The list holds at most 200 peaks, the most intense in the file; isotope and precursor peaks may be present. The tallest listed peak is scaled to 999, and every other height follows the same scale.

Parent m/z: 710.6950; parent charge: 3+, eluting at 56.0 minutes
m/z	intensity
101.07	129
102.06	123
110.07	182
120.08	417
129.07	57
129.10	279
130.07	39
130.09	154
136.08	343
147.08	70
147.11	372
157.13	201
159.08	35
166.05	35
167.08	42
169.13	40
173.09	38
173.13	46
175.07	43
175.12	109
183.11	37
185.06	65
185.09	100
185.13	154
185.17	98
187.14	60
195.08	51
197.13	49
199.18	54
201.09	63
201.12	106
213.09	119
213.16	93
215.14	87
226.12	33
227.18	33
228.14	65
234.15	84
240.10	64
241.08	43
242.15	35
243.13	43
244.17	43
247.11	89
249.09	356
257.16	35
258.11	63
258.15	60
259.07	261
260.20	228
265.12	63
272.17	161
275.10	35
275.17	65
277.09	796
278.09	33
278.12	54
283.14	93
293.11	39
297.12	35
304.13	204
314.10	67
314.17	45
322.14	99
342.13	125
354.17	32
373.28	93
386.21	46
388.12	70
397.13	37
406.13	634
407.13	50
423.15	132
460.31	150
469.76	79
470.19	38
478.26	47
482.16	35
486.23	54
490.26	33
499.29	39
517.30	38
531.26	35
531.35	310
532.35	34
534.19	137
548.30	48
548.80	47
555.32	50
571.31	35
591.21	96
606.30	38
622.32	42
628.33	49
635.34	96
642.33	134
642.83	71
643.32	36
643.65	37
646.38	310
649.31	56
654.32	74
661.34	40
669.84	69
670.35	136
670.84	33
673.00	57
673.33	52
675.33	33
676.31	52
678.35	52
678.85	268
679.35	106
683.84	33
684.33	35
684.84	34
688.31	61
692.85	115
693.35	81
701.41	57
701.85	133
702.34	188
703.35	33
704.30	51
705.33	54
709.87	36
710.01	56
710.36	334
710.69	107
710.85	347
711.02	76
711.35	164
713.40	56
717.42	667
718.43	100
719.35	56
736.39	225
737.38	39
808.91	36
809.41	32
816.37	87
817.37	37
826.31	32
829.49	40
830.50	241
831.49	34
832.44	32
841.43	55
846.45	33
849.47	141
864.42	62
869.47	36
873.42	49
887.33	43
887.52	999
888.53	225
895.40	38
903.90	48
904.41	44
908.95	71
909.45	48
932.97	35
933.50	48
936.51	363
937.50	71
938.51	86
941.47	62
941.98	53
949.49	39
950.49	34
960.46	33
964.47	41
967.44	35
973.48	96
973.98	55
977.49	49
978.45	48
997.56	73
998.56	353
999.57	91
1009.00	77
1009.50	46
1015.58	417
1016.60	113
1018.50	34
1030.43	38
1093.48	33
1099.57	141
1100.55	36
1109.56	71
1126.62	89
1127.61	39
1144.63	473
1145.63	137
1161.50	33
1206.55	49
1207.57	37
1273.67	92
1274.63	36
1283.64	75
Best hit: LAEAEM(ox)HVHHLESLLEQK
Reliability: good
PTMs: oxidation on M6
Chemical formula: C92H148N26O30S
Calculated monoisotopic mass: 2129.0575 Da
Precursor mass error: +2.6 ppm
Intensity explained: 17%
Species: Homo sapiens
Neutral mass: 2129.063 Da
Order not shown by the fragments: A4-E5, M6-L11, S13-L14, L15-E16
Marked peaks: 101.07 -> immonium Q; 102.06 -> immonium E; 110.07 -> immonium H; 129.10 -> y1-H2O; 130.09 -> y1-NH3; 147.11 -> y1; 157.13 -> a2; 185.13 -> b2; 257.16 -> y2-H2O; 258.15 -> y2-NH3; 275.17 -> y2; 314.17 -> b3; 386.21 -> y3-H2O; 499.29 -> y4-H2O; 517.30 -> y4; 673.00 -> y17+++; 673.33 -> y17+++ isotope; 710.69 -> parent+++; 711.02 -> parent+++ isotope; 717.42 -> y6; 718.43 -> y6 isotope; 808.91 -> y13++; 809.41 -> y13++ isotope; 846.45 -> y7; 908.95 -> y15++; 909.45 -> y15++ isotope; 964.47 -> y16-H2O++; 973.48 -> y16++; 973.98 -> y16++ isotope; 1009.00 -> y17++; 1009.50 -> y17++ isotope
Probably mixed in: M(ox)EEQGLADASLLK/2 at m/z 710.86, with 260.20 -> y2; 277.09 -> b2; 373.28 -> y3; 406.13 -> b3; 460.31 -> y4; 531.35 -> y5; 534.19 -> b4; 591.21 -> b5; 646.38 -> y6; 704.30 -> b6; 830.50 -> y8; 887.52 -> y9; 1015.58 -> y10; 1144.63 -> y11; 1273.67 -> y12

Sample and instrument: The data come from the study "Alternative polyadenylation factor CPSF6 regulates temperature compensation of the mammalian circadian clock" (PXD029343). organism=Homo sapiens. Sample details: strain: U-2 OS; material: cells. Digested with trypsin. The spectra come from Q Exactive HF, and fragmentation was by HCD.